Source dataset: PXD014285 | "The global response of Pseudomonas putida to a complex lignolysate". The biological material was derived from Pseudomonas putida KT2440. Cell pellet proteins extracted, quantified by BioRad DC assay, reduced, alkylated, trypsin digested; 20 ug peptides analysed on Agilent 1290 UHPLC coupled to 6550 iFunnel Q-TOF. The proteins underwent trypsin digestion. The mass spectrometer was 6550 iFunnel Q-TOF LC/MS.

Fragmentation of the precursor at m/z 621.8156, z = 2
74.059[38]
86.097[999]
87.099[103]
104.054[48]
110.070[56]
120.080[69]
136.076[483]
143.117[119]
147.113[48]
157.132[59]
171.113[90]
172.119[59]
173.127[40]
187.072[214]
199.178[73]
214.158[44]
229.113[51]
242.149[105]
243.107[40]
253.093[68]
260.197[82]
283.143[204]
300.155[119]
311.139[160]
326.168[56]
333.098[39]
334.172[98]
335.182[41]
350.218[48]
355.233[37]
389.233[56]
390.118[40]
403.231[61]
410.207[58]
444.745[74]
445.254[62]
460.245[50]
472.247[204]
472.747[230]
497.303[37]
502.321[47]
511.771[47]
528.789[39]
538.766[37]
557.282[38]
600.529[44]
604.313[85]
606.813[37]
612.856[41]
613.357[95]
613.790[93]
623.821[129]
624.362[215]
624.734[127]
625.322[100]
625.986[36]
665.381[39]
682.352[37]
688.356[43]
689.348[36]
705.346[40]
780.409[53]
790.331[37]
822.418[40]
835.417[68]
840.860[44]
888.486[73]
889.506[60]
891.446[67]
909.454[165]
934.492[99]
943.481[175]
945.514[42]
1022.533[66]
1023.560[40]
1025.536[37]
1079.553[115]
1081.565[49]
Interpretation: YGIEDYLEIK - 90%
Modifications: none | Formula: C58H87N11O19 | Error: -1.1 ppm | Cleavages seen: 9 of 9 | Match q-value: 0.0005 | From protein: Glutarate-semialdehyde dehydrogenase (davD, Q88RC0) | Protein positions: 465-474 | Measured neutral mass: 1241.617 Da
Labelled peaks: 147.113 y1 +K; 260.197 y2 +I; 389.233 y3 +E; 502.321 y4 +L; 665.381 y5 +Y; 780.409 y6 +D; 909.454 y7 +E; 1022.533 y8 +I; 511.771 y8^2; 1079.553 y9 +G; 334.172 b3 +YGI; 891.446 y7-H2O; 300.155 int GIE; 86.097 L/I immonium; 136.076 Y immonium; 87.099 L/I immonium 13C